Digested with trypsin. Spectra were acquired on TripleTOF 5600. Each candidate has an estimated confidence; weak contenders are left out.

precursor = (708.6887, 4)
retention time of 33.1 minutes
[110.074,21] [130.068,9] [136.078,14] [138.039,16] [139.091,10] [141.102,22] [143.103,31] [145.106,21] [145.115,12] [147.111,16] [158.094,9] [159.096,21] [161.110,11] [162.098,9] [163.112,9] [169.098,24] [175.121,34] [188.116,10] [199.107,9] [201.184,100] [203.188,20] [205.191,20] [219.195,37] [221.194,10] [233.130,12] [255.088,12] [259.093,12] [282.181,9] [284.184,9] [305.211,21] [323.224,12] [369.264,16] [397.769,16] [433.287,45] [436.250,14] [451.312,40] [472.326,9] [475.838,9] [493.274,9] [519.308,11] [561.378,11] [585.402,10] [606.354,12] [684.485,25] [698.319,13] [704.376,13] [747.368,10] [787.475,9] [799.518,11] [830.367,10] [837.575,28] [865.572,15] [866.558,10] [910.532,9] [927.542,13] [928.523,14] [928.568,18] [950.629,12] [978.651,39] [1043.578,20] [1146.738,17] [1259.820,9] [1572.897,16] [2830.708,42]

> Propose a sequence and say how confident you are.
(itraq8)-K(itraq8)GAIPALPK(itraq8)DEDVLALIR (prob. 99%)

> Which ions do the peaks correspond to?
175.12 y1 | 472.33 y4 | 585.40 y5 | 684.49 y6 | 799.52 y7 | 1043.58 y9 | 1572.90 y11 | 927.54 y14^2 | 369.26 b1^2 | 397.77 b2^2 | 865.57 b3 | 433.29 b3^2 | 978.65 b4 | 1146.74 b6 | 1259.82 b7 | 787.48 b14^3 | 158.09 y1-NH3 | 910.53 y8-H2O | 837.58 a3 | 282.18 AIP internal | 305.21 cleaved tag

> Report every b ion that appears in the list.
b1, b2, b3, b4, b6, b7 and b14.

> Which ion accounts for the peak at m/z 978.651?
m/z 978.651 represents b4, namely the first 4 residues (KGAI), charge 1+.

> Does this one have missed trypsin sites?
2 missed: after K1 and K9.